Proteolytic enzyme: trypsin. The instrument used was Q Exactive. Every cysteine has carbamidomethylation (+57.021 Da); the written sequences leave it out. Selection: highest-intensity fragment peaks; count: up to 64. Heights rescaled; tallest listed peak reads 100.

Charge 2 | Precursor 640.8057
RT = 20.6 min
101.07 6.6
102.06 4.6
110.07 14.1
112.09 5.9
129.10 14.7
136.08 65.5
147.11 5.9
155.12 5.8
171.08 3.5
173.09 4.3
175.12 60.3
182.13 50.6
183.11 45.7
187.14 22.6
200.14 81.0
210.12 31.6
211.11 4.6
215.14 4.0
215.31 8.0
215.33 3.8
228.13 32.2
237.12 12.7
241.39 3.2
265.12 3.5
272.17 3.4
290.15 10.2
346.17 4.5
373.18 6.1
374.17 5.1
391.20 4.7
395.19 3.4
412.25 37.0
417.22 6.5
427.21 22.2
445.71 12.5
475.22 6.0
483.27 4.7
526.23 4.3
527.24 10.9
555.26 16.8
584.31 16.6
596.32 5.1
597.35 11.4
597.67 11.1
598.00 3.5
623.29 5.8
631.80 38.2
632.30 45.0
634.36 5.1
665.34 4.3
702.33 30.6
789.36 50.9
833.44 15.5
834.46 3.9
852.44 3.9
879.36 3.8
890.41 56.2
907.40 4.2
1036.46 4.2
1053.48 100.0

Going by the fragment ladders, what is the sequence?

At charge 2+, a precursor m/z of 640.8057 gives a neutral mass of 1279.597 Da.

y series read C-terminus first; origin at water plus a proton (19.018):
y1 175.12: +156.10 = R
y2 290.15: +115.03 = D
y3 427.21: +137.06 = H
y4 555.26: +128.05 = Q
y5 702.33: +147.07 = F
y6 789.36: +87.03 = S
y7 890.41: +101.05 = T
y8 1053.48: +163.07 = Y
Mass difference, last y ion to MH+: 227.12 = possibly A + R, or L/I + N, or Q + V (order not shown)

b-ion ladder, read starting at the N-terminus, from a single proton (1.007):
b2 228.13: +227.12 = possibly A + R, or L/I + N, or Q + V (order not shown)
b3 391.20: +163.07 = Y

That gives {227.12}YTSFQHDR; these steps do not settle the rest.

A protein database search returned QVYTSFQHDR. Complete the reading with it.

- QV: calculated 227.127, observed 227.12
Whole peptide: calculated 1279.595 Da, measured 1279.597.

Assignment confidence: 99%
Peaks accounted for: 175.12: y1 +R; 290.15: y2 +D; 427.21: y3 +H; 555.26: y4 +Q; 702.33: y5 +F; 789.36: y6 +S; 395.19: y6^2+; 890.41: y7 +T; 445.71: y7^2+; 1053.48: y8 +Y; 527.24: y8^2+; 228.13: b2 +QV; 391.20: b3 +Y; 210.12: b2-18; 211.11: b2-17; 373.18: b3-18; 374.17: b3-17; 475.22: b4-17; 101.07: a1; 200.14: a2; 631.80: parent-18^2+; 632.30: parent-17^2+; 237.12: internal YT-28; 265.12: internal YT; 110.07: imm H; 112.09: imm R-17; 136.08: imm Y